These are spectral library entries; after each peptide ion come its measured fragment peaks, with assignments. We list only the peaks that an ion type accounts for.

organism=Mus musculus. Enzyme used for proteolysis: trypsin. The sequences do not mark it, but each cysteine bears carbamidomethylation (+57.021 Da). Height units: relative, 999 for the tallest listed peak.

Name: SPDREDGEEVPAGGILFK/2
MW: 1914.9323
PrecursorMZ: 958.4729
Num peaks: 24
120.081 159 imm F
129.102 243 y1-H2O
130.086 148 y1-NH3
147.113 307 y1
283.138 215 PAGG internal
294.180 489 y2
396.226 199 PAGGI internal
407.265 333 y3
634.389 124 y6
698.803 300 b14(2+)
700.286 300 b6
755.336 160 b15(2+)
802.481 638 y8
808.914 204 y15(2+)
949.466 192 p-H2O(2+)
949.956 120 p-NH3(2+)
1015.393 426 b9
1114.463 999 b10
1216.650 134 y12
1396.593 274 b14
1481.675 190 a15
1509.677 280 b15
1594.757 127 a16
1622.763 248 b16
Probability: 99%